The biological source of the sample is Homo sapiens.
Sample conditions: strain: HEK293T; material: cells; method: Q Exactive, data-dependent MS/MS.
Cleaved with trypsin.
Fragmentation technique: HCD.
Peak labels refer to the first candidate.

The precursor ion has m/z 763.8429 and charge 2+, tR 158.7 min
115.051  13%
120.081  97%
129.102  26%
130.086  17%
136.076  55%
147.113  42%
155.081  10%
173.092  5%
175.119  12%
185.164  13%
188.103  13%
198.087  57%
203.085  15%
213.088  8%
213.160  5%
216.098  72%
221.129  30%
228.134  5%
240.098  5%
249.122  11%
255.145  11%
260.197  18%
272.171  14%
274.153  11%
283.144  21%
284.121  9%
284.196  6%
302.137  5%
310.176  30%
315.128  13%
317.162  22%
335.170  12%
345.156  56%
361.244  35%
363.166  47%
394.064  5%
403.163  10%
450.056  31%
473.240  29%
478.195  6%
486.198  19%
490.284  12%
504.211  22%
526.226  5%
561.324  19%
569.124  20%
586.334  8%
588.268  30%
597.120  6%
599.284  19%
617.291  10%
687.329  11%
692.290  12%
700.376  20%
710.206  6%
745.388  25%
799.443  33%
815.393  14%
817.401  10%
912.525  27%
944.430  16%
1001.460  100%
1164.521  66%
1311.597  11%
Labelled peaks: 147.11 is y1 +K; 310.18 is y2 +Y; 473.24 is y3 +Y; 588.27 is y4 +D; 687.33 is y5 +V; 815.39 is y6 +Q; 944.43 is y7 +E; 1001.46 is y8 +G; 1164.52 is y9 +Y; 1311.60 is y10 +F; 115.05 is b1 +[Carbamyl]-A; 216.10 is b2 +T; 363.17 is b3 +F; 526.23 is b4 +Y; 129.10 is y1-H2O; 130.09 is y1-NH3; 198.09 is b2-H2O; 345.16 is b3-H2O; 188.10 is a2; 335.17 is a3; 221.13 is internal TF-CO; 228.13 is internal QV; 249.12 is internal TF; 315.13 is internal GEQ; 478.20 is internal YGEQ; 120.08 is imm F; 136.08 is imm Y
Peptide call: [Carbamyl]-ATFYGEQVDYYK (confidence 0.99)
Formula: C71H95N15O23; Monoisotopic mass: 1525.6725 Da; Precursor mass error: -0.8 ppm; Matched intensity: 62%; Protein match: Ras GTPase-activating-like protein IQGAP1 (IQGAP1, P46940); Protein positions: 1517-1528; Protein's organism: Homo sapiens; Precursor neutral mass: 1525.671 Da